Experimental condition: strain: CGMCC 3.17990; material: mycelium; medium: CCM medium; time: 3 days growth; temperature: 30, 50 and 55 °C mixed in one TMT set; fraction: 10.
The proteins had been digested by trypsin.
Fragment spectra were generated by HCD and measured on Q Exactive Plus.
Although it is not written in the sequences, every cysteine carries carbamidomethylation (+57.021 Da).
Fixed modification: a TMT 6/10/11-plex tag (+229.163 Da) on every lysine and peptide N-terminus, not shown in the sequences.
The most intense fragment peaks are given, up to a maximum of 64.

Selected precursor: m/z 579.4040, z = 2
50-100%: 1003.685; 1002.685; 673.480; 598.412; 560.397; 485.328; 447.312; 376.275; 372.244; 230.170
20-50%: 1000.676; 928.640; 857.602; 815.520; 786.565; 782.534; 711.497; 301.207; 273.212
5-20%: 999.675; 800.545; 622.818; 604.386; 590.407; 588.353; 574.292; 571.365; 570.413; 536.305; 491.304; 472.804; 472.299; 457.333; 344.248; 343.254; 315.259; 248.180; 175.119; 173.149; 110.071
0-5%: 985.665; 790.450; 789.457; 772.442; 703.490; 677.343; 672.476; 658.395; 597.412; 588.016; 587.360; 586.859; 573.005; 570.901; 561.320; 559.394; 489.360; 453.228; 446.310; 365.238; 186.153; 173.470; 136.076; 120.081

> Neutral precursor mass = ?
Using (m/z − 1.00728) × 2, the mass is 1156.793 Da.

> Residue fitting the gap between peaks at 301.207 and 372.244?
They sit 71.037 apart, and that matches alanine (A) (residue mass 71.037).

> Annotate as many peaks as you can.
376.275: y1 +K; 447.312: y2 +A; 560.397: y3 +I; 673.480: y4 +I; 786.565: y5 +I; 857.602: y6 +A; 301.207: b1 +A; 372.244: b2 +A; 485.328: b3 +I; 598.412: b4 +I; 711.497: b5 +I; 782.534: b6 +A; 273.212: a1; 344.248: a2; 457.333: a3; 570.413: a4; 230.170: cleaved tag

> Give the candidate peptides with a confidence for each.
AAIIIAK 99%

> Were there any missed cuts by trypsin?
Zero missed sites.